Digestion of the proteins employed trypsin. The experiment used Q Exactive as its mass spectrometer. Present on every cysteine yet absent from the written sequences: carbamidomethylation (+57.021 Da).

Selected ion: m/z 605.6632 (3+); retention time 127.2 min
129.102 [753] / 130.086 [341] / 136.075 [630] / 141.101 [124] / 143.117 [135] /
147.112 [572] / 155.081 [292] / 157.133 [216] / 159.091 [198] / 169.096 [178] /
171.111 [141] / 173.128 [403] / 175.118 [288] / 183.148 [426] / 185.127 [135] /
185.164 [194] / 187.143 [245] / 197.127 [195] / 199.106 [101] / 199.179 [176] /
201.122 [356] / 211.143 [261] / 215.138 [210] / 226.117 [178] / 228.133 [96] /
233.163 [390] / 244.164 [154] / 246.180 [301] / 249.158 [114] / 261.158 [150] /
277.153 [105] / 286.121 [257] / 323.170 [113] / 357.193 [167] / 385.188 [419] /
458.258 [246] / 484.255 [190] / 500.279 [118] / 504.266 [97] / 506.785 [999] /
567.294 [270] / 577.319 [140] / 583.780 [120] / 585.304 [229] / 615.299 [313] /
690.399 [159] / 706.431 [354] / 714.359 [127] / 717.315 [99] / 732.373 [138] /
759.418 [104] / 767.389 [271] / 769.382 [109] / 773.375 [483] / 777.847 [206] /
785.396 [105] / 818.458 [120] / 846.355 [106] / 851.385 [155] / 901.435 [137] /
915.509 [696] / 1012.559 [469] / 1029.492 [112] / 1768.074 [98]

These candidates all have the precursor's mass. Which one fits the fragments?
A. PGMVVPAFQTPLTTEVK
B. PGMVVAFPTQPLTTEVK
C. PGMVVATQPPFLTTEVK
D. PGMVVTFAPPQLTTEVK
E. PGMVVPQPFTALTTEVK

Final answer: D, PGMVVTFAPPQLTTEVK.

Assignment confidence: 0.99
Ion assignments: 129.102 [y(1)-H2O]; 130.086 [y(1)-NH3]; 147.112 [y(1)]; 155.081 [b(2)]; 246.180 [y(2)]; 286.121 [b(3)]; 323.170 [int(PPQ)]; 357.193 [a(4)]; 385.188 [b(4)]; 458.258 [y(8)(2+)]; 484.255 [b(5)]; 506.785 [y(9)(2+)]; 567.294 [b(6)-H2O]; 577.319 [y(5)]; 585.304 [b(6)]; 690.399 [y(6)]; 714.359 [b(7)-H2O]; 732.373 [b(7)]; 785.396 [b(8)-H2O]; 818.458 [y(7)]; 915.509 [y(8)]; 1012.559 [y(9)]